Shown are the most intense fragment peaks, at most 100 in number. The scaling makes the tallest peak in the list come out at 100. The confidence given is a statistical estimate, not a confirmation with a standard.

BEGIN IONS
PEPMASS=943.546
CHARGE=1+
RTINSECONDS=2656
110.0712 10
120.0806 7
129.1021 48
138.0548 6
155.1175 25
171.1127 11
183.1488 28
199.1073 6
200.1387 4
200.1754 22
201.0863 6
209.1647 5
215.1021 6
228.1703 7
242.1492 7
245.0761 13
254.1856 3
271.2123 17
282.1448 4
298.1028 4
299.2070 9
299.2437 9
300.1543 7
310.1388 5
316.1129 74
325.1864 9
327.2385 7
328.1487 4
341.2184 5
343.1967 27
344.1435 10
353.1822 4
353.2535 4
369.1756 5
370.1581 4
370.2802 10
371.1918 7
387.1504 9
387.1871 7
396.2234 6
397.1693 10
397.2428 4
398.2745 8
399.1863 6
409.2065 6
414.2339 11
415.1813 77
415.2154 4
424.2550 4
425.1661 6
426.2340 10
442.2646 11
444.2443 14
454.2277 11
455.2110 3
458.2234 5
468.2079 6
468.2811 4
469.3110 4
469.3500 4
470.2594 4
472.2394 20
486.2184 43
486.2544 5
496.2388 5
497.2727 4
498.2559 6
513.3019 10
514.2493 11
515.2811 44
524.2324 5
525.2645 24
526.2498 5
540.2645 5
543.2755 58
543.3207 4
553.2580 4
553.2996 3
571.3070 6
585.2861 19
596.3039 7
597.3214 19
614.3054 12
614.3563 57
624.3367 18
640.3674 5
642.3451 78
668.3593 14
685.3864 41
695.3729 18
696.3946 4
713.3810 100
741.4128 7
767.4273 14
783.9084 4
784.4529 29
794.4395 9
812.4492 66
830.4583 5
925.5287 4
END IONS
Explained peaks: b2 +KV at 228.17, b3 +D at 343.20, b4 +E at 472.24, b5 +A at 543.28, b6 +V at 642.35, b7 +A at 713.38, b8 +V at 812.45, b4-H2O at 454.23, b4-NH3 at 455.21, b5-H2O at 525.26, b5-NH3 at 526.25, b6-H2O at 624.34, b7-H2O at 695.37, b8-H2O at 794.44, a2 at 200.18, a4 at 444.24, a5 at 515.28, a7 at 685.39, a8 at 784.45, precursor-H2O at 925.53, internal-AVA at 242.15, internal-EAV-H2O at 282.14, internal-DEA-H2O at 298.10, internal-EAV at 300.15, internal-DEA at 316.11, internal-AVAV at 341.22, internal-VDE at 344.14, internal-EAVA at 371.19, internal-VDEA at 415.18
ID: KVDEAVAVL
Match confidence: 0.99
Modified residues: none
Chemical formula: C42H74N10O14
Theoretical neutral mass: 942.5386 Da
Intensity explained: 54%
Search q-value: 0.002
Stretches of unproven order: K1-V2

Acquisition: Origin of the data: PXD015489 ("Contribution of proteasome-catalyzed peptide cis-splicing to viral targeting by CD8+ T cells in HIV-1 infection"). The sample analysed here came from Homo sapiens. Experimental condition: strain: C8166; material: T cell line cells; treatment: uninfected; extract: HLA class I-bound peptides (W6/32 immunoprecipitation). No protease was added before measurement. Data were collected on Orbitrap Fusion Lumos.